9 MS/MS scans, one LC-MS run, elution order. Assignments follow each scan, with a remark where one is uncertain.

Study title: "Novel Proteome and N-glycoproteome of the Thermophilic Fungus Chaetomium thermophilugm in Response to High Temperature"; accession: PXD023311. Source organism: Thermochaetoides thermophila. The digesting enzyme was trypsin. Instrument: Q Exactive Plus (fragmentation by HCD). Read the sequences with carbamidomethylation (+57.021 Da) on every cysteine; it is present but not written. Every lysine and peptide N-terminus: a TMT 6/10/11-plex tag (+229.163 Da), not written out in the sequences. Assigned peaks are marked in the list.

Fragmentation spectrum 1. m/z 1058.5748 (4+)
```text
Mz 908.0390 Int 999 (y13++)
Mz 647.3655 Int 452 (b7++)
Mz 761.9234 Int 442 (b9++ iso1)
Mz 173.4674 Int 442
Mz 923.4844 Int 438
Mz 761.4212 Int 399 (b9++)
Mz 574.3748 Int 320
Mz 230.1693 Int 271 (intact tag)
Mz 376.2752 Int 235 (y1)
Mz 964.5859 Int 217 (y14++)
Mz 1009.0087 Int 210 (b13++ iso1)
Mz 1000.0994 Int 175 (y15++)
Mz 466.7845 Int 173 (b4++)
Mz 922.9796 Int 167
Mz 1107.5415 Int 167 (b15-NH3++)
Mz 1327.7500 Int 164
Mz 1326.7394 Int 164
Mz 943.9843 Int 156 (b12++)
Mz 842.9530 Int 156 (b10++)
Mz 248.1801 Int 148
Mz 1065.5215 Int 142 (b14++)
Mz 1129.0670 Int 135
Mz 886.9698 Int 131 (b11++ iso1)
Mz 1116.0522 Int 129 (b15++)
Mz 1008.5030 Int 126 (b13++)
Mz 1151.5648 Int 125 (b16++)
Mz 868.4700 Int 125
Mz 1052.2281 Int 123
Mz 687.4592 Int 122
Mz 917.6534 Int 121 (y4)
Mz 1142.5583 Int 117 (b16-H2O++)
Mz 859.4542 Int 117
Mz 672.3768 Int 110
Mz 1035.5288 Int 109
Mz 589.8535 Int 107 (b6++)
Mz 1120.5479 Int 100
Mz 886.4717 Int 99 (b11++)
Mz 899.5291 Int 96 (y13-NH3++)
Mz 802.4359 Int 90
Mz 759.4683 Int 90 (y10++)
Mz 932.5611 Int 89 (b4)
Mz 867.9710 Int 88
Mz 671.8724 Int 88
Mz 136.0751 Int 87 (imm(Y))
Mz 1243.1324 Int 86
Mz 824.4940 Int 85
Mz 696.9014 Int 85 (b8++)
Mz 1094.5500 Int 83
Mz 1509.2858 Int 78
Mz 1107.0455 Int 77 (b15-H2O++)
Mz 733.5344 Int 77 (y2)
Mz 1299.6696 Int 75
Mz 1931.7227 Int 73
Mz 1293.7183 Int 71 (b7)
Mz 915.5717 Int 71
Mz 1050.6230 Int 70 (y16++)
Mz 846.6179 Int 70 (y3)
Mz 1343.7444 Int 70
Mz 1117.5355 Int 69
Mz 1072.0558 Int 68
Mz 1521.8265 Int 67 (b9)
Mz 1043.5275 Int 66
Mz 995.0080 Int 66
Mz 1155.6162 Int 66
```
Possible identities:
#1 MKVDFVDVEYSDENTALPAETASQNVALKK isolated at M+2 | secure
Neutral mass: 4230.270 Da (M+2 peak); Order not fixed by the main ion series: M1-D4, F5-V6, P18-E20, T21-V26

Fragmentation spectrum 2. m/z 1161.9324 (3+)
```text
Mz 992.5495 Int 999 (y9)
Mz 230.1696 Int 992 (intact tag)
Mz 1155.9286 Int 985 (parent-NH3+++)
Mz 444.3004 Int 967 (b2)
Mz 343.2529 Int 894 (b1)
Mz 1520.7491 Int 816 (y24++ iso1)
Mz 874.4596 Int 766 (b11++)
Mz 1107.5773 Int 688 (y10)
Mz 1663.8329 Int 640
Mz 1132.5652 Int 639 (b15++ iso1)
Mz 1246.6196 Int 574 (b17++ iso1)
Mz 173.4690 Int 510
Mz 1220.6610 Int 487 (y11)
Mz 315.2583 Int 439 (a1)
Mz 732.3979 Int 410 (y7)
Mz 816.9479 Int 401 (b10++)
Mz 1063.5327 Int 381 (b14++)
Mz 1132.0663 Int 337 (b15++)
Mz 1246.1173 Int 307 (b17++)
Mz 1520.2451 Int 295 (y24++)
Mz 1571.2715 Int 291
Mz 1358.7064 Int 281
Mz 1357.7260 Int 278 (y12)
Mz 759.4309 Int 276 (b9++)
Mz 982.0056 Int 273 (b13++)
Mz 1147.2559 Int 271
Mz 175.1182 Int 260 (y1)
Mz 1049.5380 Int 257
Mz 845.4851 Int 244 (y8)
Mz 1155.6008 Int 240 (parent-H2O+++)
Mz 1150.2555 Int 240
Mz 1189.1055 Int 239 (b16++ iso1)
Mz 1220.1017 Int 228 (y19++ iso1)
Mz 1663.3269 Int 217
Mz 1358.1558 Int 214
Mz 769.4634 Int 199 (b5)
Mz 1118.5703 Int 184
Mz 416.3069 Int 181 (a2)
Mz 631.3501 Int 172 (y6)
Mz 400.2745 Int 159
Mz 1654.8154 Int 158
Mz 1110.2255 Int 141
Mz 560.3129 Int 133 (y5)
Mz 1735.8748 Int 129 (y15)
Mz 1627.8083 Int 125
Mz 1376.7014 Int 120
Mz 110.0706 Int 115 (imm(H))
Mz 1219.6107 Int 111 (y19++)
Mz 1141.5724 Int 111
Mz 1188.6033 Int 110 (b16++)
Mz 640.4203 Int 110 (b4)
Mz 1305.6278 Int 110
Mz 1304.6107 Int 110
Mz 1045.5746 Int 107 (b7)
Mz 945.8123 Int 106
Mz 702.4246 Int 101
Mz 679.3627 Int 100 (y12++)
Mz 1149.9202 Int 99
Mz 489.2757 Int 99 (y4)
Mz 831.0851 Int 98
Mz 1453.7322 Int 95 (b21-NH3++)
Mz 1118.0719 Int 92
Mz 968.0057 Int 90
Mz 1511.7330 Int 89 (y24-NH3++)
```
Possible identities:
#1 LTPVEFEKDDDTNYHIDFITAASNLR isolated at M+1 | secure
Neutral mass: 3482.775 Da (M+1 peak); Order not fixed by the main ion series: P3-V4, F6-E7, K8-D9, T12-N13, S23-L25

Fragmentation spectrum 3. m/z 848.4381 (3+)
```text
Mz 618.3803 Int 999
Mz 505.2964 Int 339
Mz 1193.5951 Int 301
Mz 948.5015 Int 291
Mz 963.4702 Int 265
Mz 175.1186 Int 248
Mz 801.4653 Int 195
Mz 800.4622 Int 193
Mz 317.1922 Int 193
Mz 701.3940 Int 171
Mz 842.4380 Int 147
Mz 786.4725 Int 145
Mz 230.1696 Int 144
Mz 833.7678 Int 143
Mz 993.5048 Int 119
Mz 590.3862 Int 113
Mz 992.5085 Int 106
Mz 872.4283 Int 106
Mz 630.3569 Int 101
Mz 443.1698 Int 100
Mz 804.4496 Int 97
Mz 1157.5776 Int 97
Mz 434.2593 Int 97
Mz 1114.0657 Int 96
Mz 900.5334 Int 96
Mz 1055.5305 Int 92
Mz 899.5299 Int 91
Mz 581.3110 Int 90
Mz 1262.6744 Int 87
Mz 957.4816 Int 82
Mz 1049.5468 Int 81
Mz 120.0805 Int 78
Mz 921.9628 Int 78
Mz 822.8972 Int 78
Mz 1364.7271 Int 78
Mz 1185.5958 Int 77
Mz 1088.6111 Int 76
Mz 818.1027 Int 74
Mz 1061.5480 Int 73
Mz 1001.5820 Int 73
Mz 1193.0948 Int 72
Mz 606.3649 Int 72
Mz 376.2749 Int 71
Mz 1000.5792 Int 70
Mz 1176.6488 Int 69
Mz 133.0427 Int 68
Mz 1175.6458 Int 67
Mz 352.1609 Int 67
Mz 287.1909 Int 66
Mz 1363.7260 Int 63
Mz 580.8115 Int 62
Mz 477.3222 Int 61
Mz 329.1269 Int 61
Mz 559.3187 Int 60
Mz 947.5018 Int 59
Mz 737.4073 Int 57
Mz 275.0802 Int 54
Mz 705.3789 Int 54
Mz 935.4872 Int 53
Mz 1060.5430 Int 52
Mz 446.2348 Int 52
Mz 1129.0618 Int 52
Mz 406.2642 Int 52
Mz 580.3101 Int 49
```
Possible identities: no confident match
Neutral mass: 2542.292 Da

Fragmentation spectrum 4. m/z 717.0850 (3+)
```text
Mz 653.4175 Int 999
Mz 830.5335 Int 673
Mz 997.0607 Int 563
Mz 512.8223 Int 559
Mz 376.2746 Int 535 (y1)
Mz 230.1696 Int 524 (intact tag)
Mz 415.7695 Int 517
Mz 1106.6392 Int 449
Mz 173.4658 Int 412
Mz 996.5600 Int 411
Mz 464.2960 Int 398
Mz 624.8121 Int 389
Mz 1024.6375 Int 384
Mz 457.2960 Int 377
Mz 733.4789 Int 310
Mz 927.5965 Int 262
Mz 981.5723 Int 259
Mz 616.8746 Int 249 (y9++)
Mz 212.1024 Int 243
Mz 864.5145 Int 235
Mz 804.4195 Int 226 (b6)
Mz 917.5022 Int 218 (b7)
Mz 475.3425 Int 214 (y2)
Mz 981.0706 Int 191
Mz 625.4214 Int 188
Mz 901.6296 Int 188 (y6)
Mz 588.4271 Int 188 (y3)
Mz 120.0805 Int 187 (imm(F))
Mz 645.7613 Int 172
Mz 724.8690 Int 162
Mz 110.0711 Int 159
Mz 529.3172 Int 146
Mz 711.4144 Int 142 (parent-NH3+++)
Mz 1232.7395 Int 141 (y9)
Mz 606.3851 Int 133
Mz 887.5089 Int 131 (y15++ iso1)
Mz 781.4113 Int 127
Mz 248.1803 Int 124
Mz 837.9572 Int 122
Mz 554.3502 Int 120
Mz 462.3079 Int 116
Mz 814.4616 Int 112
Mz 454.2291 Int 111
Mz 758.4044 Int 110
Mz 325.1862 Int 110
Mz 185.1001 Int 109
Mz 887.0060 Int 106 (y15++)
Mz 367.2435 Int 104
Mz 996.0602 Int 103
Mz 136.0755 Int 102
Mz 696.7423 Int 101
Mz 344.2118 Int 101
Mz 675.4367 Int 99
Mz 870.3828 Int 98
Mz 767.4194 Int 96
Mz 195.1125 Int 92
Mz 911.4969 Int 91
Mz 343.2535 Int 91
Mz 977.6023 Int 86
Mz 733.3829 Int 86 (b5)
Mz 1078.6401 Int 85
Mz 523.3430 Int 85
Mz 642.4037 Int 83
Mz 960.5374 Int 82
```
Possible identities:
#1 FANNGALPPDLSLIVK with a sodium ion in place of a proton (+21.982 Da) (unlocalised) | probable
Neutral mass: 2148.233 Da

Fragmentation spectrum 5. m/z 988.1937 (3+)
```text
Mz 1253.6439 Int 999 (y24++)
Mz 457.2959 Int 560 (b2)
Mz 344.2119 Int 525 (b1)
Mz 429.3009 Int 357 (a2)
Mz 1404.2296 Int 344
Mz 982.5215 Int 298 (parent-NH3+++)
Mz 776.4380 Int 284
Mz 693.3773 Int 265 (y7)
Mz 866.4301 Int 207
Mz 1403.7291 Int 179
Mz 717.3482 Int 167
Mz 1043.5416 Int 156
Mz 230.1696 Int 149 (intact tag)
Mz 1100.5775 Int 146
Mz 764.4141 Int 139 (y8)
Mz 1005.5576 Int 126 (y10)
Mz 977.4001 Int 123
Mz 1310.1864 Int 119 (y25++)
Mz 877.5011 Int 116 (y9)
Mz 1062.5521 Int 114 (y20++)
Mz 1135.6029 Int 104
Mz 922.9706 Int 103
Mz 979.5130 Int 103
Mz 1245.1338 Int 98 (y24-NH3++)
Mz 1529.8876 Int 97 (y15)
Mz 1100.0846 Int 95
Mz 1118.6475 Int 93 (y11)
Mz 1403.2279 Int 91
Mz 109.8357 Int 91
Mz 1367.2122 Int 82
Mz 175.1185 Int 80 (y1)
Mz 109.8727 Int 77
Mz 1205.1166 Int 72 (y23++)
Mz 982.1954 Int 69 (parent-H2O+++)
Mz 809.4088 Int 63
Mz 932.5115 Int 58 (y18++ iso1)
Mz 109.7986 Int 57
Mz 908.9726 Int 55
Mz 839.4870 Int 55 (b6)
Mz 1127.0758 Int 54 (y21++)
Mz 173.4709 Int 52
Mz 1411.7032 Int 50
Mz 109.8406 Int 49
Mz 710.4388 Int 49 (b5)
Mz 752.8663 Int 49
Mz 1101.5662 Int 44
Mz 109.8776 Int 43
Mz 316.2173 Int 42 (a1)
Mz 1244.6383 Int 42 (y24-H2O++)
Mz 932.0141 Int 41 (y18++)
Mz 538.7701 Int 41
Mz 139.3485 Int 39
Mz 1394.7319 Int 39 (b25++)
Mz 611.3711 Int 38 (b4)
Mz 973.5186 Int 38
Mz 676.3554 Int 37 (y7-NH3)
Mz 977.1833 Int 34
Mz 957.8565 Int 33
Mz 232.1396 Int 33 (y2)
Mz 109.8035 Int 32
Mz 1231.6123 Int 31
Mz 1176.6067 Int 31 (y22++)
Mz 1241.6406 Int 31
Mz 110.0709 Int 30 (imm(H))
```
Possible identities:
#1 NIPGVETCPVDALNLLQLAPGGHLGR with a sodium ion in place of a proton (+21.982 Da) (unlocalised) | probable
Neutral mass: 2961.559 Da

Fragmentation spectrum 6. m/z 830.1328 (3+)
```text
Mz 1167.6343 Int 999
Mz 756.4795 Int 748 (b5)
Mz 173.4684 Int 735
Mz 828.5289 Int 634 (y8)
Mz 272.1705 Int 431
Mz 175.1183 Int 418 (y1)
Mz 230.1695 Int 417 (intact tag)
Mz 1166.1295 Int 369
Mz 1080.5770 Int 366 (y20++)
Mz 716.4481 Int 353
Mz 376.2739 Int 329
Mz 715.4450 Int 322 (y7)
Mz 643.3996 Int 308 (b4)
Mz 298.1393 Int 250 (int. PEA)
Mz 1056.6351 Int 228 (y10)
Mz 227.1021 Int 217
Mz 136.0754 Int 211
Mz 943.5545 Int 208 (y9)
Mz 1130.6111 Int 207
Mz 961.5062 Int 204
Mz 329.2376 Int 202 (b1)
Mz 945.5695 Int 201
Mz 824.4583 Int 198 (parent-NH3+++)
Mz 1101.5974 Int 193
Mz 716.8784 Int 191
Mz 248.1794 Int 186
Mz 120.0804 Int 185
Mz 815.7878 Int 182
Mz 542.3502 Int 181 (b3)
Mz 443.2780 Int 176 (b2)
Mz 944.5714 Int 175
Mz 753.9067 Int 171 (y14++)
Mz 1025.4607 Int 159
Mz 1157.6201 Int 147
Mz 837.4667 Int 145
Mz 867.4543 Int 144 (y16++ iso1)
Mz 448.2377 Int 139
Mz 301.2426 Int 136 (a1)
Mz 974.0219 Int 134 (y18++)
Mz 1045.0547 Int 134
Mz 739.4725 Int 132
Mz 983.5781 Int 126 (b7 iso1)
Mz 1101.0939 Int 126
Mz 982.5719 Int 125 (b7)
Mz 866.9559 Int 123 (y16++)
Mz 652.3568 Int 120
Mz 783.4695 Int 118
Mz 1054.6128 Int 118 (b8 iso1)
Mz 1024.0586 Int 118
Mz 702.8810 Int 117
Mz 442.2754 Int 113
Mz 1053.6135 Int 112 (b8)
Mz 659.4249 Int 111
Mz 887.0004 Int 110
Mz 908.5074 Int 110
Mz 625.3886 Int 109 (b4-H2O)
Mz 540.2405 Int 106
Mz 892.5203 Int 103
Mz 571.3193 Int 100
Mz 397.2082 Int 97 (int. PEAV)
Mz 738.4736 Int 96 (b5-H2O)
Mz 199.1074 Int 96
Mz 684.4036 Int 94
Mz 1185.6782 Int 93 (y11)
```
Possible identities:
#1 VNVTIPEAVEEIDIGGVTLIR with a sodium ion in place of a proton (+21.982 Da); the site is not settled | probable
Neutral mass: 2487.377 Da

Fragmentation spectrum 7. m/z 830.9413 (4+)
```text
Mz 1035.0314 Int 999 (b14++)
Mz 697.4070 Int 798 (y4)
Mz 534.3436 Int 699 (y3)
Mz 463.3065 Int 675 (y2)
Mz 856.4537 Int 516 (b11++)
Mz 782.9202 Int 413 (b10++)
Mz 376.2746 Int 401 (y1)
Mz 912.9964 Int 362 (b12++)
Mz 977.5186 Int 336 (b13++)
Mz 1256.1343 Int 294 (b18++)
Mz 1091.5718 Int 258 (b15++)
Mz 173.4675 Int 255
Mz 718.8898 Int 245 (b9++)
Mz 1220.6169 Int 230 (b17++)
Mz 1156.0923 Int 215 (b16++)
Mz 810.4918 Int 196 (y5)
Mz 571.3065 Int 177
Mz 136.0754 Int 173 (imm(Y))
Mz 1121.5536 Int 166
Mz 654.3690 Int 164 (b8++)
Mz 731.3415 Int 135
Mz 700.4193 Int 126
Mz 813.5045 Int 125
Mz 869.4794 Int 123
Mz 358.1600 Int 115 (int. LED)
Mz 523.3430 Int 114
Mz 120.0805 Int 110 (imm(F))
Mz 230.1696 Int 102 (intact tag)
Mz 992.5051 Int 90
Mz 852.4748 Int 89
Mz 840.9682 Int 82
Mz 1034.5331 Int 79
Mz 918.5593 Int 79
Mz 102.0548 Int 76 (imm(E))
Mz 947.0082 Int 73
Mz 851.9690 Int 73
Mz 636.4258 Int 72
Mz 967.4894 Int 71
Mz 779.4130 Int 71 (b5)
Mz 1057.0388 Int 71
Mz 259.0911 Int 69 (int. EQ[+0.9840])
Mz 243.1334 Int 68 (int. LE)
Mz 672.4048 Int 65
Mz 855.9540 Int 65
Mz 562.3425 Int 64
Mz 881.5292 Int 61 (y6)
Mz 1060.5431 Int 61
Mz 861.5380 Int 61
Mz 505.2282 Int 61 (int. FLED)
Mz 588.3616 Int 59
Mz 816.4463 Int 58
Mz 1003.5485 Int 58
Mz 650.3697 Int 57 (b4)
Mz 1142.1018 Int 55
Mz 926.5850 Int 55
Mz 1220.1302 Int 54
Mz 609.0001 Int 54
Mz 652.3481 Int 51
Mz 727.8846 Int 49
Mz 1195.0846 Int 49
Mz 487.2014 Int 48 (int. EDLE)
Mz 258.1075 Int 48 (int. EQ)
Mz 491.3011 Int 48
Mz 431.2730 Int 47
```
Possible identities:
#1 ATTFEGNKEQFLEDLEQ[+0.9840]ALYASK | probable
Neutral mass: 3319.736 Da; Order not fixed by the main ion series: A1-F4, G6-K8

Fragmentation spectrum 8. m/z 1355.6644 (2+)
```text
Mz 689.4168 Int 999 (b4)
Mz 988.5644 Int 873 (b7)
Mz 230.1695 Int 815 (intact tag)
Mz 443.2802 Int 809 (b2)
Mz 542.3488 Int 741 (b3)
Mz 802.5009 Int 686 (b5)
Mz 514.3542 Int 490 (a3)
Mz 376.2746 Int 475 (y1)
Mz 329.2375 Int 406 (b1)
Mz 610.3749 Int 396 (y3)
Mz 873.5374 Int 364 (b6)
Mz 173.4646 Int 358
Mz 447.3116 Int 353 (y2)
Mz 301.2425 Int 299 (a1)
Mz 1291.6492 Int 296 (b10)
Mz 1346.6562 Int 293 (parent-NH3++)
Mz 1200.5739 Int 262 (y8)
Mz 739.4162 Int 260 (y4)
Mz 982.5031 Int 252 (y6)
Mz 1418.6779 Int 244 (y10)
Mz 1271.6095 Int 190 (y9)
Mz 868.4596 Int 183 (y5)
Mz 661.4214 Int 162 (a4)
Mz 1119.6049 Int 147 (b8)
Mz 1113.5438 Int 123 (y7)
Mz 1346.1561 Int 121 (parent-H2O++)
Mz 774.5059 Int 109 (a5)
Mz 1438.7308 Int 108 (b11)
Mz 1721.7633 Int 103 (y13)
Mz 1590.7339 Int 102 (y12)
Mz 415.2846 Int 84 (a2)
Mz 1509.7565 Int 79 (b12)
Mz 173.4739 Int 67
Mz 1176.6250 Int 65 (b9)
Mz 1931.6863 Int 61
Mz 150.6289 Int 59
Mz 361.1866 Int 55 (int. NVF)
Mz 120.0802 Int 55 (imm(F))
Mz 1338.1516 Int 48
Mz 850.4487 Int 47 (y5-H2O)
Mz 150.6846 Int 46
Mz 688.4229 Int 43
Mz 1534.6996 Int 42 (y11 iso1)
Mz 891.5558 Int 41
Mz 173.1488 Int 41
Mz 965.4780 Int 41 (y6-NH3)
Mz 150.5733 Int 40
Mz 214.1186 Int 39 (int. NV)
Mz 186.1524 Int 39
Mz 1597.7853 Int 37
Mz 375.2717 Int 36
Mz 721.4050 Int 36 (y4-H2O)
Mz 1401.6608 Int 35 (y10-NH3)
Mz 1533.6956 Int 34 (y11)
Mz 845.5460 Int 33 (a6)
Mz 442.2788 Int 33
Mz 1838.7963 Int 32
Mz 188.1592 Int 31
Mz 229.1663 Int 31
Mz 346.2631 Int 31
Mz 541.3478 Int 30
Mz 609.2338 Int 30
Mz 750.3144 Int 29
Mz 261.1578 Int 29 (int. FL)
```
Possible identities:
#1 VNVFLADMGDFASMNEEYAK isolated at M+1 | secure
Neutral mass: 2709.314 Da (M+1 peak); Order not fixed by the main ion series: none

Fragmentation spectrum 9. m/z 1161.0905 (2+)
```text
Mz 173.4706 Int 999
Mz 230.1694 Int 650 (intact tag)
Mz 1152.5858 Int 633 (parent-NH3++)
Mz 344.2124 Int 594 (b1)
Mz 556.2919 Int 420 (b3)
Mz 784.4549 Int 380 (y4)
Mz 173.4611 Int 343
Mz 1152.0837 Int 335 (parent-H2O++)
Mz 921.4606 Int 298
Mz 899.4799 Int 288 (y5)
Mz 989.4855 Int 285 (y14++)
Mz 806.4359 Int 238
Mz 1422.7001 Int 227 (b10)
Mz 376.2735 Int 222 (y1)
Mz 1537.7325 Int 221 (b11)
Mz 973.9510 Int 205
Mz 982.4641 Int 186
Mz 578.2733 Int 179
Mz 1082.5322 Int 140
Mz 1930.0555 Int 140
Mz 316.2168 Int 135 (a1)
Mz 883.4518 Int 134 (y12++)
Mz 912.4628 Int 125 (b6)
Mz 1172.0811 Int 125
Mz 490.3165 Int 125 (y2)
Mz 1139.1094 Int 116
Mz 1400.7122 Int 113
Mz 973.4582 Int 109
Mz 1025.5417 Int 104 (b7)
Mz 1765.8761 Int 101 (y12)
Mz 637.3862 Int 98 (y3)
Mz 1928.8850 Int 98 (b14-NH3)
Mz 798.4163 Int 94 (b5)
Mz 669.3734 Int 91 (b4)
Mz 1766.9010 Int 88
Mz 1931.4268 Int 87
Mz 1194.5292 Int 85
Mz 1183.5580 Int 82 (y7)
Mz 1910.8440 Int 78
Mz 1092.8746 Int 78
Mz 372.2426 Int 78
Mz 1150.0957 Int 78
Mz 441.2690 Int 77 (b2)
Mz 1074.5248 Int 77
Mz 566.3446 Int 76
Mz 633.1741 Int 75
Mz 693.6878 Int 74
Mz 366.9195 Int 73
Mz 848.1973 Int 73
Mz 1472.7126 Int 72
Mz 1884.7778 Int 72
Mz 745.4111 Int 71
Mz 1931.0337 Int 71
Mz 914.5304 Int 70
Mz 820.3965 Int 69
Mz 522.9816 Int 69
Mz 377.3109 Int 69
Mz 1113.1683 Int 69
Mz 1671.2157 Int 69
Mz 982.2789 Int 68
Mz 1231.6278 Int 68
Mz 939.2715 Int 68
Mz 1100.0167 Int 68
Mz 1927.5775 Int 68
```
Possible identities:
#1 NPDLENLLFDDFFNK with a sodium ion in place of a proton (+21.982 Da) (unlocalised) | probable
Neutral mass: 2320.166 Da